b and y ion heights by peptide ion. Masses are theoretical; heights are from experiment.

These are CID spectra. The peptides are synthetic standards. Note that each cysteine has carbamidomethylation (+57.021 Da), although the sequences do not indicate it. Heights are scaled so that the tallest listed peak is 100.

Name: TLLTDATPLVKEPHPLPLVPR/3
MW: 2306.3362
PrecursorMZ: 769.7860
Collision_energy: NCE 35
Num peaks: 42
242.666 1 y4(2+)
272.172 3 y2
291.192 1 y5(2+)
328.223 6 b3
371.240 2 y3
396.261 4 y7(2+)
429.271 5 b4
464.790 3 y8(2+)
484.324 5 y4
544.298 6 b5
577.838 5 y10(2+)
581.377 20 y5
615.335 4 b6
641.885 17 y11(2+)
690.393 2 b13(2+)
691.419 7 y12(2+)
694.461 15 y6
716.383 10 b7
747.961 13 y13(2+)
758.922 35 b14(2+)
791.514 67 y7
796.488 100 y14(2+)
807.448 4 b15(2+)
813.435 2 b8
847.012 39 y15(2+)
863.991 9 b16(2+)
882.530 34 y16(2+)
912.517 3 b17(2+)
926.519 3 b9
928.573 3 y8
940.044 55 y17(2+)
969.059 6 b18(2+)
990.568 78 y18(2+)
1018.593 4 b19(2+)
1025.625 19 y9
1047.109 49 y19(2+)
1067.120 4 b20(2+)
1103.651 2 y20(2+)
1153.683 3 b11
1154.668 4 y10
1282.763 22 y11
1516.837 2 b14

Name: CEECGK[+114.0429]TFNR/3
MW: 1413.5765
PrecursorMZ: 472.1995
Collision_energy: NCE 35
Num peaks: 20
175.119 11 y1
218.619 1 y3(2+)
269.143 5 y4(2+)
289.162 15 y2
290.081 15 b2
390.212 14 y5(2+)
419.123 32 b3
436.230 57 y3
439.660 29 b6(2+)
490.184 14 b7(2+)
498.738 11 y7(2+)
537.278 100 y4
563.718 33 b8(2+)
579.154 14 b4
620.740 2 b9(2+)
627.780 15 y9(2+)
636.175 11 b5
779.416 1 y5
836.437 1 y6
878.313 2 b6

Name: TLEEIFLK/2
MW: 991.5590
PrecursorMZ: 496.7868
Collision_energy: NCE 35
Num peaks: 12
215.139 27 b2
260.197 2 y2
344.182 4 b3
407.265 5 y3
446.263 4 y7(2+)
473.224 2 b4
520.349 4 y4
586.308 2 b5
649.392 12 y5
733.377 2 b6
778.435 100 y6
846.461 3 b7

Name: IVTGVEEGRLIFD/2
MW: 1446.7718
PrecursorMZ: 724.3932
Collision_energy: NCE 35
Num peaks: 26
213.160 1 b2
281.113 37 y2
314.207 1 b3
371.229 2 b4
394.197 3 y3
425.227 1 y7(2+)
470.297 6 b5
471.256 7 b9(2+)
507.281 3 y4
527.798 24 b10(2+)
539.282 1 y9(2+)
584.340 27 b11(2+)
599.340 7 b6
618.317 13 y11(2+)
657.874 92 b12(2+)
663.382 4 y5
667.851 8 y12(2+)
785.404 1 b8
849.446 7 y7
941.505 11 b9
978.489 16 y8
1054.589 26 b10
1077.557 2 y9
1134.579 5 y10
1167.673 100 b11
1235.627 7 y11

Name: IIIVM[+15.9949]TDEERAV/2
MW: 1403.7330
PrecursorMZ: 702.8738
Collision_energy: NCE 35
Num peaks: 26
227.175 10 b2
340.259 11 b3
345.224 8 y3
359.672 2 y6(2+)
410.196 2 y7(2+)
439.328 7 b4
474.267 14 y4
483.713 3 y8(2+)
533.248 7 y9(2+)
586.363 24 b5
589.790 26 y10(2+)
603.310 11 y5
608.816 53 b10(2+)
644.334 100 b11(2+)
646.332 9 y11(2+)
687.411 5 b6
718.337 12 y6
802.438 3 b7
819.384 27 y7
931.480 5 b8
966.420 36 y8
1060.523 6 b9
1065.488 34 y9
1178.572 27 y10
1216.624 5 b10
1287.661 2 b11

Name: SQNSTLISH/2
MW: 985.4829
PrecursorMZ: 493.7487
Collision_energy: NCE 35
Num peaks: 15
156.077 5 y1
216.098 45 b2
243.109 13 y2
330.141 7 b3
356.193 18 y3
417.173 6 b4
450.233 3 y8(2+)
469.277 14 y4
518.221 3 b5
570.325 18 y5
631.305 6 b6
657.357 26 y6
744.389 5 b7
771.400 100 y7
831.421 2 b8